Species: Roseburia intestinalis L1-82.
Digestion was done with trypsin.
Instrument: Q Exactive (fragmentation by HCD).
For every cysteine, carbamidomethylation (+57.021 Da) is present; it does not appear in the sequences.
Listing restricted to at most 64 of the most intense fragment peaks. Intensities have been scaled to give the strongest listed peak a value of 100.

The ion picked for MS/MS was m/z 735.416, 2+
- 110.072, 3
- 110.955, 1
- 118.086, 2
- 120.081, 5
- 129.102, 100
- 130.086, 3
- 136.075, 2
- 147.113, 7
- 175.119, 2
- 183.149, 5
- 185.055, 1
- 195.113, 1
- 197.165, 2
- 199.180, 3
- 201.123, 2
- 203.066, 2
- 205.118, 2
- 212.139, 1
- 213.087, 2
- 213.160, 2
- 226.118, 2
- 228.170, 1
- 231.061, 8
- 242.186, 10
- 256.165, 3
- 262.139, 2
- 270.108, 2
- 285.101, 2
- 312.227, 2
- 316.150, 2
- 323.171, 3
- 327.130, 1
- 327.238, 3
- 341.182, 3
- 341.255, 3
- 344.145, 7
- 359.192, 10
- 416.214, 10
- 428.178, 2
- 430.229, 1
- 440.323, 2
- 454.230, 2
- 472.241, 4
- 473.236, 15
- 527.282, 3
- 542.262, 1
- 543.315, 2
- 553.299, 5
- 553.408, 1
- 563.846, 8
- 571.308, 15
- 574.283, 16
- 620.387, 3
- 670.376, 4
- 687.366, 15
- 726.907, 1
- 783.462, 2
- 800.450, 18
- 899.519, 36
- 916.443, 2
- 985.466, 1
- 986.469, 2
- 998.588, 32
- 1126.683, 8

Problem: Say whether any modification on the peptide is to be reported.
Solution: Modifications to report: none.

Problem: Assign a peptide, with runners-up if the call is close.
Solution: DDIKVVILTGGPDK - 99%

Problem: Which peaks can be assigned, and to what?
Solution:
y1-H2O: 129.102
y1-NH3: 130.086
y1: 147.113
a2: 203.066
int(PD): 213.087
int(VI): 213.160
int(KV): 228.170
b2: 231.061
int(IK): 242.186
y2: 262.139
int(GPD): 270.108
int(VVI): 312.227
a3: 316.150
int(GGPD): 327.130
int(KVV): 327.238
y3-H2O: 341.182
int(IKV): 341.255
b3: 344.145
y3: 359.192
y4: 416.214
int(IKVV): 440.323
b4-H2O: 454.230
b4: 472.241
y5: 473.236
a5: 543.315
b5-H2O: 553.299
y11^2+: 563.846
b5: 571.308
y6: 574.283
y12^2+: 620.387
b6: 670.376
y7: 687.366
prec-NH3^2+: 726.907
b7: 783.462
y8: 800.450
y9: 899.519
y10: 998.588
y11: 1126.683

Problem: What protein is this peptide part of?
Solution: short-chain-enoyl-CoA hydratase (crt, C7G753), residues 48 to 61.

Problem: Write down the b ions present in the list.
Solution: b2, b3, b4, b5, b6 and b7.

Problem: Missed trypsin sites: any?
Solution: 1 in total, after K4.

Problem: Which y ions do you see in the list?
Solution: y1, y2, y3, y4, y5, y6, y7, y8, y9, y10, y11 and y12.